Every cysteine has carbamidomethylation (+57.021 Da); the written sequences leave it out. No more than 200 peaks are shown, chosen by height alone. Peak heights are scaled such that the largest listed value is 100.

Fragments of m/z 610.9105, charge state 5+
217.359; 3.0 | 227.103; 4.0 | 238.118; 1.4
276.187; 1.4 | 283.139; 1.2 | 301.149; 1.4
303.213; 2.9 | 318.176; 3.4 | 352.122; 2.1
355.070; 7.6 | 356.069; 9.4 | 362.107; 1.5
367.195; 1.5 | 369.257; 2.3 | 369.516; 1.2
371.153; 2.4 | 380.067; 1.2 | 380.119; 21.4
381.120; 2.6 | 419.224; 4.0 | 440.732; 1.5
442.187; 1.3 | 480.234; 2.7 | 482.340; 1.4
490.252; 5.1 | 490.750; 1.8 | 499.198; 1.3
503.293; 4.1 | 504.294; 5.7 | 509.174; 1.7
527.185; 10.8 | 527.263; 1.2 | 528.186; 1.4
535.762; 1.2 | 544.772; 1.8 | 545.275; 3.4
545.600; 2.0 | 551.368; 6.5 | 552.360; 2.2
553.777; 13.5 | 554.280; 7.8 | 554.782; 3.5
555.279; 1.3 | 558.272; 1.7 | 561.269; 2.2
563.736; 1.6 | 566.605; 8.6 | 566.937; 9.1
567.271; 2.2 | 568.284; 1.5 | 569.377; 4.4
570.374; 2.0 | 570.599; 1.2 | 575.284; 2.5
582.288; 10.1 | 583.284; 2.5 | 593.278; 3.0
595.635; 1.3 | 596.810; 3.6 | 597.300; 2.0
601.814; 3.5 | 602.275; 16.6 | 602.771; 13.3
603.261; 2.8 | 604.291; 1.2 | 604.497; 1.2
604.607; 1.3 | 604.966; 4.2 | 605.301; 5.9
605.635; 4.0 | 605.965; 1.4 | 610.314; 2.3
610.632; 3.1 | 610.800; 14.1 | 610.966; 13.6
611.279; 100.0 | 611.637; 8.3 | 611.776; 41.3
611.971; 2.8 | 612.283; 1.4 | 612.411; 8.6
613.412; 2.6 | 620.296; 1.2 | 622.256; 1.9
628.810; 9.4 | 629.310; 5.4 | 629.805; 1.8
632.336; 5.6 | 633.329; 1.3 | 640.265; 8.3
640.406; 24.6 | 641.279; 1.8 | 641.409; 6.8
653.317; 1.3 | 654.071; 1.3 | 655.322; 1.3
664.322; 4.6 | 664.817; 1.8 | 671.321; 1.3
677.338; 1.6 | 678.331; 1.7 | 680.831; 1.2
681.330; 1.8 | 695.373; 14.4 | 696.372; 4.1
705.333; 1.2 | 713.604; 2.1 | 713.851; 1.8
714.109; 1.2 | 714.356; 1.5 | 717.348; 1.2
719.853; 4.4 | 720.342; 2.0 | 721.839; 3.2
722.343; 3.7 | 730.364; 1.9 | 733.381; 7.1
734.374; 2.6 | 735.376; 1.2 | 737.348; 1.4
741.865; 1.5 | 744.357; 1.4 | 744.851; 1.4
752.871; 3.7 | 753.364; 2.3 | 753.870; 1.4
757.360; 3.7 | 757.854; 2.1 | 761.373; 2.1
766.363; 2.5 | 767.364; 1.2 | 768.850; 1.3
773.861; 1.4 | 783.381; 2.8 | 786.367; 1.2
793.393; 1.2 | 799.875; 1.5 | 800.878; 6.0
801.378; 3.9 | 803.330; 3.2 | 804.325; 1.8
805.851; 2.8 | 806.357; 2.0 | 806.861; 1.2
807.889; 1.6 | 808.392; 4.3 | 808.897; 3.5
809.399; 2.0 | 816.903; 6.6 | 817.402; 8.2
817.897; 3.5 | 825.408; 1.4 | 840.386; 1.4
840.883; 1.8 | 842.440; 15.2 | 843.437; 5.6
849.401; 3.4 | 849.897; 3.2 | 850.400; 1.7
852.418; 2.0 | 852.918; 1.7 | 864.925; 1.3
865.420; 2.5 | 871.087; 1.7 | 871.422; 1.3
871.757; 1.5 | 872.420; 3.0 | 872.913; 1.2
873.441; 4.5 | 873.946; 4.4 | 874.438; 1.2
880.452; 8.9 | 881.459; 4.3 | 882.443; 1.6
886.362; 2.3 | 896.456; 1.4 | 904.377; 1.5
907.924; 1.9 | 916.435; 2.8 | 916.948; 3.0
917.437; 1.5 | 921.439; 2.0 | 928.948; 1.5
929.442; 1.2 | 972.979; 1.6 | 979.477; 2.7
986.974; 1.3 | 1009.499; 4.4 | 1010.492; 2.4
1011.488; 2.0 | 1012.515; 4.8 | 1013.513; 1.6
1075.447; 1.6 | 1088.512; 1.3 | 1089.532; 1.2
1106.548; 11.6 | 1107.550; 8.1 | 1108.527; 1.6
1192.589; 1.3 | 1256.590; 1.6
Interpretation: AQIQHTNQQCGRPLAQLPEFTEAEKR (highly likely, 90%)
Formula: C129H208N42O42S
Precursor mass error: +0.3 ppm
Backbone bonds with an ion: 10 of 25
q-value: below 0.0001
From protein: Lactase/phlorizin hydrolase (Lct, F8VPT3)
Measured neutral mass: 3049.516 Da
Residues whose order the peaks leave open: A1-N7, Q8-L14, Q16-L17, A23-E24, K25-R26
What each peak is:
* 303.213 = y2
* 367.195 = y6 2+
* 369.516 = y9 3+
* 440.732 = y7 2+
* 503.293 = y4
* 544.772 = y9-H2O 2+
* 553.777 = y9 2+
* 554.280 = y9 2+ M+1
* 554.782 = y9 2+ M+2
* 555.279 = y9 2+ M+3
* 632.336 = y5
* 733.381 = y6
* 793.393 = b7
* 808.392 = b14-NH3 2+
* 808.897 = b14-NH3 2+ M+1
* 809.399 = b14-NH3 2+ M+2
* 816.903 = b14 2+
* 817.402 = b14 2+ M+1
* 817.897 = b14 2+ M+2
* 852.418 = b15 2+
* 852.918 = b15 2+ M+1
* 880.452 = y7
* 881.459 = y7 M+1
* 1009.499 = y8
* 1012.515 = b18-H2O 2+
* 1106.548 = y9
* 1107.550 = y9 M+1

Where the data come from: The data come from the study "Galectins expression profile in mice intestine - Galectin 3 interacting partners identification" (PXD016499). Organism: Mus musculus. Experimental condition: strain: C57BL/6; material: jejunum enterocytes. Proteins were digested with trypsin. Method used for fragmentation: HCD.